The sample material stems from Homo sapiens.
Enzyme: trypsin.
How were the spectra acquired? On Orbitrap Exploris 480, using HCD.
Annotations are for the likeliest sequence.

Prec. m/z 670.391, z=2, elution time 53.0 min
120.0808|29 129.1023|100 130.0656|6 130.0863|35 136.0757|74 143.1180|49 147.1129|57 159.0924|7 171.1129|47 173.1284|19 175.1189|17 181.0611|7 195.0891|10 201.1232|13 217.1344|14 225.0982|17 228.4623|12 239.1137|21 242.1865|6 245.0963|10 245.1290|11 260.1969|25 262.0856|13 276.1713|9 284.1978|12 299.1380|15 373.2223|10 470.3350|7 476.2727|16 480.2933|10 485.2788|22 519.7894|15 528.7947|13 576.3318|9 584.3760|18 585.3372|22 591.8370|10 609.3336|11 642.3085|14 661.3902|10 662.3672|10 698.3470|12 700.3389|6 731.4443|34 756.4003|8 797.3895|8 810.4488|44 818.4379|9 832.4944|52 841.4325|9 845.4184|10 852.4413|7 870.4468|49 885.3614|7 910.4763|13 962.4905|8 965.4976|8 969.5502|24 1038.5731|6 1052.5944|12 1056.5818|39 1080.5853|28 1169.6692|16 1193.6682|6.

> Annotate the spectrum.
147.1129 [y1 +K]; 260.1969 [y2 +L]; 470.3350 [y4 +PL]; 584.3760 [y6 +GG]; 731.4443 [y7 +F]; 832.4944 [y8 +T]; 969.5502 [y9 +H]; 485.2788 [y9 2+]; 1056.5818 [y10 +S]; 528.7947 [y10 2+]; 1169.6692 [y11 +L]; 585.3372 [y11 2+]; 171.1129 [b2 +AV]; 284.1978 [b3 +L]; 609.3336 [b6 +SHT]; 756.4003 [b7 +F]; 870.4468 [b9 +GG]; 1080.5853 [b11 +PL]; 1193.6682 [b12 +L]; 129.1023 [y1-H2O]; 130.0863 [y1-NH3]; 242.1865 [y2-H2O]; 476.2727 [y9-H2O 2+]; 1038.5731 [y10-H2O]; 519.7894 [y10-H2O 2+]; 576.3318 [y11-H2O 2+]; 852.4413 [b9-H2O]; 143.1180 [a2]; 1052.5944 [a11]; 661.3902 [precursor-H2O 2+]; 173.1284 [internal LS-CO]; 201.1232 [internal LS]; 225.0982 [internal SH]; 239.1137 [internal HT]; 120.0808 [F immonium]

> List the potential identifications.
AVLSHTFGGPLLK
How sure: almost certain, 99%
Next best: none found

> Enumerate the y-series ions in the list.
y1, y2, y4, y6, y7, y8, y9, y10 and y11.

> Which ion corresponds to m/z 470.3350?
Assignment for m/z 470.3350: y4, i.e. the last 4 residues (PLLK), charge 1+.